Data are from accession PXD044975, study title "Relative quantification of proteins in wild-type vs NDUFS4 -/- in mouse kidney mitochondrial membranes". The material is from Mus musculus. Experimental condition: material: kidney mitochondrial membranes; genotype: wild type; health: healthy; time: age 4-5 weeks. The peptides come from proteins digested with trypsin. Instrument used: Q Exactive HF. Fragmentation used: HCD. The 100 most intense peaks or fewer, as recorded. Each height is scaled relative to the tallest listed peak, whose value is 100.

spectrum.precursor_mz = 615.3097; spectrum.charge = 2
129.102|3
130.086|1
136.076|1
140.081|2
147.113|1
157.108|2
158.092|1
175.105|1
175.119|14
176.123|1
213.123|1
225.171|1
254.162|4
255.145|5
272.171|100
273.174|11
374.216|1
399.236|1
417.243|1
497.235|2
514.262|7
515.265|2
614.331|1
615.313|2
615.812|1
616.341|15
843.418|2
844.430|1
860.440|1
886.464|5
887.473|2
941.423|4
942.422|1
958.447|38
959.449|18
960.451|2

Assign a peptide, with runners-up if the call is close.
RLEDISEDPR
Reliability: 99%

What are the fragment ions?
175.119 y1
272.171 y2
399.236 b3
514.262 b4
843.418 b7
958.447 b8
157.108 y1-H2O
158.092 y1-NH3
254.162 y2-H2O
255.145 y2-NH3
497.235 b4-NH3
941.423 b8-NH3
615.313 prec²⁺
176.123 y1 iso1
273.174 y2 iso1
515.265 b4 iso1
615.812 prec²⁺ iso1
942.422 b8-NH3 iso1
959.449 b8 iso1
960.451 b8 iso2

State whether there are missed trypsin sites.
1; cleavage was missed after R1.